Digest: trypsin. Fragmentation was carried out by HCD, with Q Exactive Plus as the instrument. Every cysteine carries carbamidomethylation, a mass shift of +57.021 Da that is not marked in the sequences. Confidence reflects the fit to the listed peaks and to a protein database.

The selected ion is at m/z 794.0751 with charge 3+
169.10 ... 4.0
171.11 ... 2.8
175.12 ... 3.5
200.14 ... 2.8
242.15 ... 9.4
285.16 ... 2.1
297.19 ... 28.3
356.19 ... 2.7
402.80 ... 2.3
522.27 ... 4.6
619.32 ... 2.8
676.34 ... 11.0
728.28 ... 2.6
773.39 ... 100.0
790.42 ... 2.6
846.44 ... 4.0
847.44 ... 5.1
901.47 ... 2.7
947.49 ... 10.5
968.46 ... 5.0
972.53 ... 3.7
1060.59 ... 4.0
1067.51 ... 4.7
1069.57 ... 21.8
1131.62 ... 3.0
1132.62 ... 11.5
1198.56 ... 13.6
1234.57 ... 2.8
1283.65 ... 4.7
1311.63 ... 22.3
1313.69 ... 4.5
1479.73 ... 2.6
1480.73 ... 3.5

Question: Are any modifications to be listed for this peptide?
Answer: The answer is no.

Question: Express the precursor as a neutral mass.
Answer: With 1.00728 as the proton mass, (m/z − 1.00728) × 3 = 2379.203 Da.

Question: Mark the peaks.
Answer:
| m/z | ion |
|---|---|
| 175.12 | y_1 |
| 619.32 | y_6 |
| 676.34 | y_7 |
| 773.39 | y_8 |
| 901.47 | y_9 |
| 972.53 | y_10 |
| 1069.57 | y_11 |
| 1313.69 | y_13 |
| 171.11 | b_2 |
| 968.46 | b_9 |
| 1067.51 | b_10 |
| 1198.56 | b_11 |
| 1311.63 | b_12 |
| 1479.73 | b_14 |
| 1283.65 | a_12 |
| 169.10 | int PA |
| 200.14 | int AK |
| 297.19 | int PAK |
| 1480.73 | b_14 iso1 |

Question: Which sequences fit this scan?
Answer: GLYDGPVHEVMLPAKPGSGTQAR
Chance of being right: 99%

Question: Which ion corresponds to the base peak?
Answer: m/z 773.39 is y_8: the last 8 residues (PGSGTQAR), charge 1+.

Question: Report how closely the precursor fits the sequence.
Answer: Taking 794.0741 as the calculated m/z, the error equals +1.2 ppm.

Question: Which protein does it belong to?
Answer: Dihydropyrimidinase-related protein 4 (Dpysl4, O35098), residues 497 to 519.